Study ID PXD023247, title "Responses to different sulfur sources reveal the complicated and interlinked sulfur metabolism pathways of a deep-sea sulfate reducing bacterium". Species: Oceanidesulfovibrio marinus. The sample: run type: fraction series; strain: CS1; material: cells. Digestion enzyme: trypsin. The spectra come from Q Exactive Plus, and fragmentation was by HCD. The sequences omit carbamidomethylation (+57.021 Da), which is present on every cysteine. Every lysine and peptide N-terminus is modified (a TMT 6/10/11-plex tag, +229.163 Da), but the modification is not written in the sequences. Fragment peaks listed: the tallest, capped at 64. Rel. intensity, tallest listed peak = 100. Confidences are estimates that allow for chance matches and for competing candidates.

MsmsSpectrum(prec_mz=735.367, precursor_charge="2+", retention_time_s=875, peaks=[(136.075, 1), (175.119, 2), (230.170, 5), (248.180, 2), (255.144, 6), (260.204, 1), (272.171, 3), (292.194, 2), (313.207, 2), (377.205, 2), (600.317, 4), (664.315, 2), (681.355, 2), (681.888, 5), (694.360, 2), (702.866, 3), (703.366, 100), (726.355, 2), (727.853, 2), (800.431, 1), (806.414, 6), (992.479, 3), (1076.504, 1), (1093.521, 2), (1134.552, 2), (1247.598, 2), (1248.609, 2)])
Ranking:
  M[Oxidation]TADTVYGNPR, probability 99%
Mods: oxidation on M1
Calculated monoisotopic mass: 1468.7183 Da
Share of listed intensity explained: 84%
Bond coverage: 5 of 10
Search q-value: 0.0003
Measured neutral mass: 1468.719 Da
Order not fixed by the main ion series: A3-D4, T5-N9
Fragment annotation: imm. Y 136.08 | y1 175.12 | intact tag 230.17 | y2-NH3 255.14 | y2 272.17 | b1 377.21 | b4-CH4SO 600.32 | b4 664.32 | p-CH4SO++ 703.37 | p-H2O++ 726.36 | b6-CH4SO 800.43 | y7 806.41 | y9 992.48 | y10-NH3 1076.50 | y10 1093.52